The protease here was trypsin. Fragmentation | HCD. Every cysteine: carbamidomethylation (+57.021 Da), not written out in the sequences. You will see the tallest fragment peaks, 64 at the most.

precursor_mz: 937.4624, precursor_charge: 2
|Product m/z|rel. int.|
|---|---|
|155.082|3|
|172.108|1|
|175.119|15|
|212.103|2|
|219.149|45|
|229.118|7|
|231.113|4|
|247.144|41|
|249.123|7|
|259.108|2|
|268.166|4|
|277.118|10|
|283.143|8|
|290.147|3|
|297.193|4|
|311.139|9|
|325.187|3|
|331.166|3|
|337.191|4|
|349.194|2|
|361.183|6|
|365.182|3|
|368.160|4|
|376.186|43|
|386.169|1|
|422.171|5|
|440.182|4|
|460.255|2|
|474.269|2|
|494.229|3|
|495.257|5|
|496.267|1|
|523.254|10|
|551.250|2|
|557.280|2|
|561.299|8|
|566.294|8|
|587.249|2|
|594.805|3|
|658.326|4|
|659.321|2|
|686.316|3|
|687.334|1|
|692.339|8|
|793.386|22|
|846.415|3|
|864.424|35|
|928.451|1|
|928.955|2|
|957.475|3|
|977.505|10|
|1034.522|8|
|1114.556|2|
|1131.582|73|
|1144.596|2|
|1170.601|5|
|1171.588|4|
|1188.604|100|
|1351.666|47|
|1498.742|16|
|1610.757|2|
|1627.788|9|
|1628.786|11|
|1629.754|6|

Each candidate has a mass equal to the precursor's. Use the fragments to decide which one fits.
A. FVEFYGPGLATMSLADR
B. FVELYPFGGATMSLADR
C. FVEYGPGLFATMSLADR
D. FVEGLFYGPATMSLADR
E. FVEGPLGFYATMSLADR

FVEFYGPGLATMSLADR, listed as A. The counts of b and y ions that match are 21 for A, 12 for B, 12 for C, 12 for D and 12 for E.

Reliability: 99%
Interpreted peaks:
155.082 → int. GP
175.119 → y1
212.103 → int. GPG
219.149 → a2
229.118 → int. VE
247.144 → b2
249.123 → int. EF-CO
259.108 → int. EF-H2O
268.166 → int. PGL
277.118 → int. EF
283.143 → int. FY-CO
290.147 → y2
311.139 → int. FY
325.187 → int. GPGL
361.183 → y3
368.160 → int. FYG
376.186 → b3
422.171 → int. EFY-H2O
440.182 → int. EFY
474.269 → y4
495.257 → a4
523.254 → b4
561.299 → y5
566.294 → y11++
594.805 → y12++
658.326 → a5
686.316 → b5
692.339 → y6
793.386 → y7
846.415 → y8-H2O
864.424 → y8
928.451 → prec-H2O++
928.955 → prec-NH3++
977.505 → y9
1034.522 → y10
1114.556 → y11-NH3
1131.582 → y11
1170.601 → y12-H2O
1188.604 → y12
1351.666 → y13
1498.742 → y14
1610.757 → y15-NH3
1627.788 → y15
1628.786 → y15 isotope